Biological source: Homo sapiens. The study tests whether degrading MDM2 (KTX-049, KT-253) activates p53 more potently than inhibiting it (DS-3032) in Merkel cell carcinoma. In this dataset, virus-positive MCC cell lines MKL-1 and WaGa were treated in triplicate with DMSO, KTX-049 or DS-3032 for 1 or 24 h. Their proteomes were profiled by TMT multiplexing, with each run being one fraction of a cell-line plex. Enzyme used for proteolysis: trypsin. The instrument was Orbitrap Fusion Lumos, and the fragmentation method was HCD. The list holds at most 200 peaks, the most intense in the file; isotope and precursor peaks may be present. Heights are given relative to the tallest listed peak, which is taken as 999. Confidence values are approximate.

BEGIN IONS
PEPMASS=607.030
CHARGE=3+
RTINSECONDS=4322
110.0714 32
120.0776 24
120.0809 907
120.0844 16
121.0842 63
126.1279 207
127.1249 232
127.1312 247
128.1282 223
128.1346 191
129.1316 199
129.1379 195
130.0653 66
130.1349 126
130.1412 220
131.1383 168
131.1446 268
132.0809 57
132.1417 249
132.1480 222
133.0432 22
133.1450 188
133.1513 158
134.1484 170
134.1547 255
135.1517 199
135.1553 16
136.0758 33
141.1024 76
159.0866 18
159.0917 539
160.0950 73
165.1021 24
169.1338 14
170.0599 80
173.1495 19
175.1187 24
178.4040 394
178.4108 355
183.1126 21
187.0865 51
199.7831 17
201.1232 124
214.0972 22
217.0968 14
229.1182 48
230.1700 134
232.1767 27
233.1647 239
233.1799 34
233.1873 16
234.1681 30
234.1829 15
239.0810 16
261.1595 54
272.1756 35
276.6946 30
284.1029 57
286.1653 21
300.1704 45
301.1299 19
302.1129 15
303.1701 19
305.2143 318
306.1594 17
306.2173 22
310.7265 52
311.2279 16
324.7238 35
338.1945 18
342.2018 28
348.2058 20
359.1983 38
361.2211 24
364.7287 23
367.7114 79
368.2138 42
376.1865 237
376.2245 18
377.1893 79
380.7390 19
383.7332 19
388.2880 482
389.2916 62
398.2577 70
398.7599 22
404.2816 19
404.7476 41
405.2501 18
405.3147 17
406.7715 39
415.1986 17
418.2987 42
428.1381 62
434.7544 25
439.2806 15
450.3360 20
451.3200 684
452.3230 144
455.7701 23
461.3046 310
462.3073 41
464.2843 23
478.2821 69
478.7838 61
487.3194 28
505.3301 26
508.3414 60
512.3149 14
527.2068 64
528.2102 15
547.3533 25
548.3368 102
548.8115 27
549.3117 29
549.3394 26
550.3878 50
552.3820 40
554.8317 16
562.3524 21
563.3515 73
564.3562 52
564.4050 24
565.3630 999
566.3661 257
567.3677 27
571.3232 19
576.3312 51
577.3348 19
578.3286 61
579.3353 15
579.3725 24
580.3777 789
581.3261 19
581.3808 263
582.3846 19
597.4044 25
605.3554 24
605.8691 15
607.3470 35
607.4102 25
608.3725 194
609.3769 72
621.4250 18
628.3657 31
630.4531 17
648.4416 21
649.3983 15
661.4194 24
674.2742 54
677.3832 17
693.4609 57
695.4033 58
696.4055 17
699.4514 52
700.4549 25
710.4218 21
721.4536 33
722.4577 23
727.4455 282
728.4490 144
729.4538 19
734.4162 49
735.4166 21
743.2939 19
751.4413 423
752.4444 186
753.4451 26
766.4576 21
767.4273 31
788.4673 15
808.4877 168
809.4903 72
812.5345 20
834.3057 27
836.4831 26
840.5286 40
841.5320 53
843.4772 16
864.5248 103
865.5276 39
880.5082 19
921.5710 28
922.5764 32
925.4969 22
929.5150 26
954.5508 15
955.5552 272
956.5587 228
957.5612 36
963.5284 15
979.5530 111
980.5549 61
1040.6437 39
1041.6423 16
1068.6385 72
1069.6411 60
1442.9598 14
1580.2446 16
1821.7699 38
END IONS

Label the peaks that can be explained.
120.0809: immonium F; 121.0842: immonium F M+1; 126.1279: reporter ion; 127.1249: reporter ion; 127.1312: reporter ion; 128.1282: reporter ion; 128.1346: reporter ion; 129.1316: reporter ion; 129.1379: reporter ion; 130.1349: reporter ion; 130.1412: reporter ion; 131.1383: reporter ion; 131.1446: reporter ion; 132.1417: reporter ion; 132.1480: reporter ion; 133.1450: reporter ion; 133.1513: reporter ion; 134.1484: reporter ion; 134.1547: reporter ion; 135.1517: reporter ion; 135.1553: reporter ion; 159.0917: immonium W; 160.0950: immonium W M+1; 201.1232: int. LD-CO; 229.1182: int. LD; 233.1647: int. FL-CO; 234.1681: int. FL-CO M+1; 261.1595: int. FL; 272.1756: int. LW-CO; 300.1704: int. LW; 301.1299: int. WN; 305.2143: cleaved tag; 306.2173: cleaved tag M+1; 342.2018: int. LDL; 367.7114: y3-NH3²⁺; 368.2138: y3-NH3²⁺ M+1; 376.1865: int. FLD; 376.2245: y3²⁺; 377.1893: int. FLD M+1; 415.1986: int. DLW; 451.3200: y1; 452.3230: y1 M+1; 478.2821: b5²⁺; 478.7838: b5²⁺ M+1; 547.3533: y2-H2O; 548.3368: y2-NH3; 549.3394: y2-NH3 M+1; 552.3820: a2; 563.3515: b2-NH3; 564.3562: b2-NH3 M+1; 565.3630: y2; 566.3661: y2 M+1; 567.3677: y2 M+2; 580.3777: b2; 581.3808: b2 M+1; 582.3846: b2 M+2; 693.4609: int. K(+304.21)FL; 699.4514: a3; 700.4549: a3 M+1; 710.4218: b3-NH3; 727.4455: b3; 728.4490: b3 M+1; 729.4538: b3 M+2; 734.4162: y3-NH3; 735.4166: y3-NH3 M+1; 751.4413: y3; 752.4444: y3 M+1; 753.4451: y3 M+2; 808.4877: int. K(+304.21)FLD; 809.4903: int. K(+304.21)FLD M+1; 812.5345: a4; 840.5286: b4; 864.5248: y4; 865.5276: y4 M+1; 955.5552: b5; 956.5587: b5 M+1; 957.5612: b5 M+2; 979.5530: y5; 980.5549: y5 M+1; 1040.6437: a6; 1041.6423: a6 M+1; 1068.6385: b6; 1069.6411: b6 M+1

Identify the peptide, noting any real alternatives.
FK(+304.21)FLDLWNK(+304.21) 0.99